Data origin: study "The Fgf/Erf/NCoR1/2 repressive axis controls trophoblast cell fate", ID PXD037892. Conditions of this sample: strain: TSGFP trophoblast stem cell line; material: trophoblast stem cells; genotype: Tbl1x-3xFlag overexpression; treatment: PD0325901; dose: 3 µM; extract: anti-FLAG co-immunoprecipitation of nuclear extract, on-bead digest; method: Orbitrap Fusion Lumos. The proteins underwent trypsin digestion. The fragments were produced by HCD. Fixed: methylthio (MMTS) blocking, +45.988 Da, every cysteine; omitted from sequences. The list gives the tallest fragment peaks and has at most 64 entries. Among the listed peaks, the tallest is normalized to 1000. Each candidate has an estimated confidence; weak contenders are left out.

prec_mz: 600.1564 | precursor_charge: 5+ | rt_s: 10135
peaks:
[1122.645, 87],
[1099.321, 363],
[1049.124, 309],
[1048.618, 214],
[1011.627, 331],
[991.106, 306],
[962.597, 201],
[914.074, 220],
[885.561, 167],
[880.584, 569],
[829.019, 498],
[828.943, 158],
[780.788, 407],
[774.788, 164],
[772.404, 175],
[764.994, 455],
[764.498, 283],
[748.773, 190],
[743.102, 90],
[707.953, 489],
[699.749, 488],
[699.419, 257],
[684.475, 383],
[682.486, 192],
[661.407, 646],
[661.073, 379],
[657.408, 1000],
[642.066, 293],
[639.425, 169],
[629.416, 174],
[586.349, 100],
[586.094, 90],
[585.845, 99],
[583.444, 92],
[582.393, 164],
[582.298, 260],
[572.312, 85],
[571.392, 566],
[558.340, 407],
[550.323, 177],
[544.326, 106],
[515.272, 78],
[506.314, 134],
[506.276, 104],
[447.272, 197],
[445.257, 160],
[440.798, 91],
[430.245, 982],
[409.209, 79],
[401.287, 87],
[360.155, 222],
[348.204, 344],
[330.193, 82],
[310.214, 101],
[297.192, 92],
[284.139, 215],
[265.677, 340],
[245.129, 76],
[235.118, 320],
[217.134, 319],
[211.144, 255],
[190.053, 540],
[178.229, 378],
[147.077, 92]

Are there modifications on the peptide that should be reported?
Modifications to report: none.

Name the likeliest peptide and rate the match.
IPHPLVPFDGPGLELHRPNLLLGLIIR [0.99]

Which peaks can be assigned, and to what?
211.14: b2, 217.13: internal-PF-CO, 235.12: internal-PH, 245.13: internal-PF, 310.21: internal-PLV, 330.19: b3-H2O, 348.20: b3, 360.16: internal-PFD, 401.29: y3, 445.26: b4, 447.27: internal-HPLV, 544.33: internal-PHPLV, 558.34: b5, 571.39: y5, 629.42: a6, 639.43: y11 2+, 642.07: y17 3+, 657.41: b6, 661.07: y18 3+, 661.41: y18 3+ 13C, 684.48: y6, 699.42: y19 3+, 699.75: y19 3+ 13C, 707.95: y12 2+, 764.50: y13 2+, 764.99: y13 2+ 13C, 780.79: y21 3+, 829.02: y14 2+, 885.56: y15 2+, 914.07: y16 2+, 962.60: y17 2+, 991.11: y18 2+, 1048.62: y19 2+, 1049.12: y19 2+ 13C

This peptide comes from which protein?
PHD finger protein 3 (Phf3, B2RQG2), residues 1301 to 1327.

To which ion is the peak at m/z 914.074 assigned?
m/z 914.074 corresponds to y16 2+, i.e. the last 16 residues (GLELHRPNLLLGLIIR), charge 2+.

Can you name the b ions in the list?
b2, b3, b4, b5 and b6.

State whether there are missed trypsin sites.
None present.